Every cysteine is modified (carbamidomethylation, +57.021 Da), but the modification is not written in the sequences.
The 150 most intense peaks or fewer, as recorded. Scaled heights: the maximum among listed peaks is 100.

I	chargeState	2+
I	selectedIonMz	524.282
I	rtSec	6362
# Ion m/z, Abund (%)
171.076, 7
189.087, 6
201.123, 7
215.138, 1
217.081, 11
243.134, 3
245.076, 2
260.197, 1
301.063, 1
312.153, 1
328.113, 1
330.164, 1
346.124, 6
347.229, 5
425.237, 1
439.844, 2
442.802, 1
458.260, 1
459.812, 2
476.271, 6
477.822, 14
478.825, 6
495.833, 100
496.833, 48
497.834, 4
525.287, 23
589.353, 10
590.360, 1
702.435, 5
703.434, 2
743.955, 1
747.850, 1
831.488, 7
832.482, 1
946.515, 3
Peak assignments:
260.20: y2
347.23: y3
476.27: y4
589.35: y5
702.44: y6
831.49: y7
946.52: y8
217.08: b2
346.12: b3
458.26: y4-H2O
328.11: b3-H2O
189.09: a2
312.15: int. LES-H2O
330.16: int. LES
590.36: y5 13C
703.43: y6 13C
Top candidate: TDEILESLK (confidence 99%)
Modified residues: none; Formula: C45H78N10O18; Share of listed intensity explained: 23%; Bonds covered: 7 of 8; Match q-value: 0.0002

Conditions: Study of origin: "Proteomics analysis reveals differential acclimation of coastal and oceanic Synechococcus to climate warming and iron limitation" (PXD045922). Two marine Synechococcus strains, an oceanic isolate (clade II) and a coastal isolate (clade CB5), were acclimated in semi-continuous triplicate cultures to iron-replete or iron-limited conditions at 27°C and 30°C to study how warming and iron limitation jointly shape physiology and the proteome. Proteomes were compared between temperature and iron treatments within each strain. Sample details: organism: Synechococcus sp; material: cells; medium: Aquil synthetic seawater. The proteins had been digested by trypsin. Mass spectrometer: Q Exactive.